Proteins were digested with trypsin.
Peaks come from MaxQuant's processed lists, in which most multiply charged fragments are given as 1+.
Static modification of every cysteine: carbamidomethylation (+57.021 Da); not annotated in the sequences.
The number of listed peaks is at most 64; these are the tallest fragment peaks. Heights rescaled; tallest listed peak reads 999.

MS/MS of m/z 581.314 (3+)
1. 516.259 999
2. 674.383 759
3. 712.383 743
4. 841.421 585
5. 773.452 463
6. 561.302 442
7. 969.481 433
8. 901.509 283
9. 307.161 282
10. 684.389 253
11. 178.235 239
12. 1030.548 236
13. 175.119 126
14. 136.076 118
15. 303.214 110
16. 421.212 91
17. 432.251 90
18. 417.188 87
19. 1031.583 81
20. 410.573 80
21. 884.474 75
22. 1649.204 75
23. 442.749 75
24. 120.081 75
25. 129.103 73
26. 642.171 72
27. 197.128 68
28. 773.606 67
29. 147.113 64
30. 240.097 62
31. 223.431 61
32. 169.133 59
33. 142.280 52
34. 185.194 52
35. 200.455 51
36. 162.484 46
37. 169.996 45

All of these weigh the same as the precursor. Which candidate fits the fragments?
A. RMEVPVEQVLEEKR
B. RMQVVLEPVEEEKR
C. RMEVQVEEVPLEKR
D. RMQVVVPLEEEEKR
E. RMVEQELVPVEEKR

A.

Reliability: confident, 99%
Fragment ions: {"y1": 175.119, "y2": 303.214, "y3": 432.251, "y4": 561.302, "y5": 674.383, "y6": 773.452, "y7": 901.509, "y8": 1030.548, "b3": 417.188, "b4": 516.259, "b5²⁺": 307.161, "b6": 712.383, "b7": 841.421, "b7²⁺": 421.212, "b8": 969.481, "y7-NH3": 884.474, "y7-NH3²⁺": 442.749, "a6": 684.389, "int VP-CO": 169.133, "int VP": 197.128}